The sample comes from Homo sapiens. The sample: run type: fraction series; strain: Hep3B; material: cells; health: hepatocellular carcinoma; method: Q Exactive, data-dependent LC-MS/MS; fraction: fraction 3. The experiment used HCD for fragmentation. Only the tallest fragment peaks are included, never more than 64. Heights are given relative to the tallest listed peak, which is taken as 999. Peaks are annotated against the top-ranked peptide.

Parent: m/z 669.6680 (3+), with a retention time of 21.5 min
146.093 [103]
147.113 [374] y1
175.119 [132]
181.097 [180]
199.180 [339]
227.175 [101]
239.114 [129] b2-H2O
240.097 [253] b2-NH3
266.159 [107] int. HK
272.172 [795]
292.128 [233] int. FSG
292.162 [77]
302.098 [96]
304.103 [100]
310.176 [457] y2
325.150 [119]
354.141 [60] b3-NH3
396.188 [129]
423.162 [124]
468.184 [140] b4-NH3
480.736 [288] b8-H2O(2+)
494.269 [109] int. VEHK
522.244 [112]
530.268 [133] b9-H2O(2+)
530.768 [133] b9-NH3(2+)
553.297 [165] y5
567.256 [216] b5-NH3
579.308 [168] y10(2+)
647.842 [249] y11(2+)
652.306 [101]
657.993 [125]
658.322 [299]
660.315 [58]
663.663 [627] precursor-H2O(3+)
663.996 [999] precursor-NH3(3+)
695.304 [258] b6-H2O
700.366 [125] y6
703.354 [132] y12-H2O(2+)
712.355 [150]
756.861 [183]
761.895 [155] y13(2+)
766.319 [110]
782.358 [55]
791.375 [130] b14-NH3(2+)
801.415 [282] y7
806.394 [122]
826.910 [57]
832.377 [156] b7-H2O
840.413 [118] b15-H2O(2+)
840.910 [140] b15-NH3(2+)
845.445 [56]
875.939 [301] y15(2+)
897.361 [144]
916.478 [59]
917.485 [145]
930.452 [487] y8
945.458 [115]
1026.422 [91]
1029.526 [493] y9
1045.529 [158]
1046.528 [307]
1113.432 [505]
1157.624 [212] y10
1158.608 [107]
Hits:
- QQNNVEHKVETFSGVYK (very strong, 99%)
Mods: none; Mass error: -1.8 ppm; Backbone bonds with an ion: 11 of 16; Precursor neutral mass: 2005.982 Da; Residues the ladder does not order: V5-E6, S13-V15